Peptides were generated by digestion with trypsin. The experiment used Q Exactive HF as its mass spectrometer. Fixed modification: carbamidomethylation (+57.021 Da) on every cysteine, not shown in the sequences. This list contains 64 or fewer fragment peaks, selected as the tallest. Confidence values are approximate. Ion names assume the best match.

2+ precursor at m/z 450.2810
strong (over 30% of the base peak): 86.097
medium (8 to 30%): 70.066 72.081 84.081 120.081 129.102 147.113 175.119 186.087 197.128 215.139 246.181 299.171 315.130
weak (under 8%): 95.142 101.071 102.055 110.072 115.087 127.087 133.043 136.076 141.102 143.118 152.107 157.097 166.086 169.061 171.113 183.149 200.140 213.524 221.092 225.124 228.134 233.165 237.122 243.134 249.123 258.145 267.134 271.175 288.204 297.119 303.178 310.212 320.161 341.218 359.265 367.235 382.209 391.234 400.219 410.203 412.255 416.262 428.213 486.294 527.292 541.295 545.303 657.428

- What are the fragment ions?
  {"y1 +K": 147.11, "y2 +V": 246.18, "y3 +I": 359.27, "y6 +ANL": 657.43, "b2 +LE": 243.13, "b4 +AN": 428.21, "b5 +L": 541.30, "y1-H2O": 129.10, "b2-H2O": 225.12, "b4-H2O": 410.20, "a2": 215.14, "a4": 400.22, "int. AN": 186.09, "int. NL-CO": 200.14, "int. NL": 228.13, "int. EAN-H2O": 297.12, "int. ANL": 299.17, "int. EAN": 315.13, "int. NLI": 341.22, "int. ANLI": 412.26, "immonium V": 72.08, "immonium K-NH3": 84.08, "immonium L/I": 86.10, "immonium E": 102.06}

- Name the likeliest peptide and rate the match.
  LEANLIVK [95%]